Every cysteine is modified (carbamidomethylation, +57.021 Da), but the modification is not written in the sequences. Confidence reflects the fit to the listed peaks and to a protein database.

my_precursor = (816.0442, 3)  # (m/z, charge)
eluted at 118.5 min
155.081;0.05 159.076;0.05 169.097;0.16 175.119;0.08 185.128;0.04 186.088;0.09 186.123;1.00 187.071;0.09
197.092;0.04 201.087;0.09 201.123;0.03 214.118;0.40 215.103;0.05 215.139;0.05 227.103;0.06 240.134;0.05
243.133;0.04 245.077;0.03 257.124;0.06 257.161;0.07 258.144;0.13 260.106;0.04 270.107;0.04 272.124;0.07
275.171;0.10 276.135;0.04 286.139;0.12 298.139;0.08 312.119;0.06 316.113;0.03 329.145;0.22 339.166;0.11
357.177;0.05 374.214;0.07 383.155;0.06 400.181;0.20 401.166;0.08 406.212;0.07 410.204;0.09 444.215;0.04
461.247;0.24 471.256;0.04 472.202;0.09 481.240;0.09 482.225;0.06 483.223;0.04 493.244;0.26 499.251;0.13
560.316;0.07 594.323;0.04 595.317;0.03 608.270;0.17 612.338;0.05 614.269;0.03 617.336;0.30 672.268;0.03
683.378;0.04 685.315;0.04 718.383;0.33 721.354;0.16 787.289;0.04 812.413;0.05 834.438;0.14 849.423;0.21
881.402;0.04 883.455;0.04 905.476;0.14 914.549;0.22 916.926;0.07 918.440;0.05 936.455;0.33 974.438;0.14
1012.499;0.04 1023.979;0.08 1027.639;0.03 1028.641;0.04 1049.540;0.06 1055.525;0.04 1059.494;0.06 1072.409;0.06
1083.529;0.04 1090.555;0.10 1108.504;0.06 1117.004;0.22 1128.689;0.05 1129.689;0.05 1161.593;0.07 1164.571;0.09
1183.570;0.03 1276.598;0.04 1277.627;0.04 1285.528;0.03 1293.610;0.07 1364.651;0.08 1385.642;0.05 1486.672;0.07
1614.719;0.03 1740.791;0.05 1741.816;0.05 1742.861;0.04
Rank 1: NVDAVDAFQTSDAGQALLDSMQK + a sodium ion in place of a proton (+21.982 Da) (site open)
Confidence: 0.90
Protein's organism: Ruegeria pomeroyi
Identified fragments:
- y(2), 275.171
- y(3), 406.212
- y(4), 493.244
- y(5), 608.270
- y(6), 721.354
- y(7), 834.438
- y(8), 905.476
- y(10), 1090.555
- y(11), 1161.593
- y(13), 1385.642
- y(14), 1486.672
- y(16)(2+), 881.402
- y(17)(2+), 916.926
- y(18)(2+), 974.438
- y(19)(2+), 1023.979
- y(20)(2+), 1059.494
- y(21)(2+), 1117.004
- b(2), 214.118
- b(3), 329.145
- b(4), 400.181
- b(5), 499.251
- b(7), 685.315
- b(12), 1285.528
- y(2)-H2O, 257.161
- y(2)-NH3, 258.144
- b(2)-NH3, 197.092
- b(3)-NH3, 312.119
- b(4)-NH3, 383.155
- b(5)-H2O, 481.240
- b(5)-NH3, 482.225
- a(2), 186.123
- a(5), 471.256
- int. DA-CO, 159.076
- int. AL, 185.128
- int. GQ, 186.088
- int. DA, 187.071
- int. VD, 215.103
- int. AGQ, 257.124
- int. MQ, 260.106
- int. FQ, 276.135
- int. VDA, 286.139
- int. AVDA, 357.177
- int. DAVD, 401.166

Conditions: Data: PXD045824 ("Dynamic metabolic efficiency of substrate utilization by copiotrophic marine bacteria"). Species in the dataset: Alteromonas macleodii and Ruegeria pomeroyi DSS-3. Recorded for this sample: strain: DSS-3; material: cells; medium: acetate. Enzyme: trypsin. The measurements were made on Orbitrap Fusion.